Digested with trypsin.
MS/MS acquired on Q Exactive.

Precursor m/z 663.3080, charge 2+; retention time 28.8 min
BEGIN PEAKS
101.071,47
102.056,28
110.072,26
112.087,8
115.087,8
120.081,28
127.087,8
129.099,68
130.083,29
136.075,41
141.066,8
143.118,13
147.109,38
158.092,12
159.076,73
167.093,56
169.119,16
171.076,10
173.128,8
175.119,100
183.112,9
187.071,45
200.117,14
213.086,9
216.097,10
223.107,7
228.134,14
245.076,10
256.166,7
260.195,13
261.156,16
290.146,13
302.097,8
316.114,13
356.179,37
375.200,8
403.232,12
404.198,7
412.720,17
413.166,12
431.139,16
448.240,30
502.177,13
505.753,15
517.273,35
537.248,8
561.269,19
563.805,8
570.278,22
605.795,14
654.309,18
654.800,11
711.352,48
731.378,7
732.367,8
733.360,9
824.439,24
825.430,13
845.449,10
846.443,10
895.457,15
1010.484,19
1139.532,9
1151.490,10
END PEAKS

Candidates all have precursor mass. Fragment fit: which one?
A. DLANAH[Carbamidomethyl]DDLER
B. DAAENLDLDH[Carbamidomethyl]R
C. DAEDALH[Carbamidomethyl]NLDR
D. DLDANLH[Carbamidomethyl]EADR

Best fit: C
The matched b and y ions number 3 for A, 7 for B, 20 for C and 4 for D.

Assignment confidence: probable, 90%
Peaks accounted for: [(102.056, "immonium E"), (110.072, "immonium H"), (112.087, "immonium R-NH3"), (158.092, "y1-NH3+"), (159.076, "a2+"), (175.119, "y1+"), (187.071, "b2+"), (228.134, "int. NL"), (245.076, "int. ED"), (290.146, "y2+"), (316.114, "b3+"), (356.179, "y5++"), (403.232, "y3+"), (412.720, "y6++"), (431.139, "b4+"), (448.240, "y7++"), (502.177, "b5+"), (505.753, "y8++"), (517.273, "y4+"), (561.269, "y9-H2O++"), (570.278, "y9++"), (605.795, "y10++"), (654.309, "precursor-H2O++"), (654.800, "precursor-NH3++"), (711.352, "y5+"), (824.439, "y6+"), (895.457, "y7+"), (1010.484, "y8+"), (1139.532, "y9+"), (1151.490, "b10+")]